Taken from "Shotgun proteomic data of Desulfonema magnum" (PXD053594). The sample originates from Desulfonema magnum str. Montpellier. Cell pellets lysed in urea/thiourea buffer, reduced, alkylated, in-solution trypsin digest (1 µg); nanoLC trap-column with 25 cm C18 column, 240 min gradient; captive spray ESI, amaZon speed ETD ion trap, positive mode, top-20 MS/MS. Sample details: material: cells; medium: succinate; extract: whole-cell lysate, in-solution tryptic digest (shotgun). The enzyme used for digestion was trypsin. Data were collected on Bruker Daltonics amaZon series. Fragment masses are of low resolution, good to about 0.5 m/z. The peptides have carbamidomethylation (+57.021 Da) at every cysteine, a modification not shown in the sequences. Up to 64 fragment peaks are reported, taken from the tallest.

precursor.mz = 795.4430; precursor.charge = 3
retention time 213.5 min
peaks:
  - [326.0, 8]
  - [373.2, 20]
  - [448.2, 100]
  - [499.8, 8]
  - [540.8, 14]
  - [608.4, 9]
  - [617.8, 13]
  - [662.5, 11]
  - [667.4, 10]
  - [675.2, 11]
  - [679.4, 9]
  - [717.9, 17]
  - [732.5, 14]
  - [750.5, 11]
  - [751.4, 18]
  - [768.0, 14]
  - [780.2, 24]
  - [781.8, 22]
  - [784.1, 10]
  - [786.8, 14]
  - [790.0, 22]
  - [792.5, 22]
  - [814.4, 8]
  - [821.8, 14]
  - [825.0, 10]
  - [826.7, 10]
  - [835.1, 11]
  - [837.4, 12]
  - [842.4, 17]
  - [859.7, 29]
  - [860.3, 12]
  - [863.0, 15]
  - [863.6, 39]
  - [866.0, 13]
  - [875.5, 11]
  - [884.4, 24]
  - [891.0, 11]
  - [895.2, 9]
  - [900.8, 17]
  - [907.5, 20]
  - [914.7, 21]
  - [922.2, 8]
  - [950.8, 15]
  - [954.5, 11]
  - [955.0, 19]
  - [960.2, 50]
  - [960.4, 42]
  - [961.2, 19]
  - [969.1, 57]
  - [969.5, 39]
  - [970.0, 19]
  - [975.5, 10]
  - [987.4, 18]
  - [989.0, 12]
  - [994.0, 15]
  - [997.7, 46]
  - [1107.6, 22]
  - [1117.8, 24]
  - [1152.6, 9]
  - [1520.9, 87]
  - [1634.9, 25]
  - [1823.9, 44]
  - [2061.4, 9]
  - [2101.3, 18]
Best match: GIINPIAAISSAQLMLETLGEDK
Confidence in the match: 99%
Monoisotopic mass: 2383.2669 Da
Error: +16.9 ppm
Share of listed intensity explained: 38%
Cleavages seen: 12 of 22
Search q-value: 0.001
Residues whose order the peaks leave open: G1-I2, P5-I6, S11-E17, E21-K23
Fragment assignments:
| m/z | ion |
|---|---|
| 448.2 | y4 |
| 662.5 | y6 |
| 717.9 | y13^2 |
| 1634.9 | y15 |
| 994.0 | y19^2 |
| 2101.3 | y20 |
| 1107.6 | y21^2 |
| 608.4 | b6 |
| 679.4 | b7 |
| 750.5 | b8 |
| 863.6 | b9 |
| 950.8 | b10 |
| 1823.9 | b18 |
| 969.1 | b19^2 |
| 997.7 | b20^2 |
| 373.2 | y3-18 |
| 960.2 | b19-18^2 |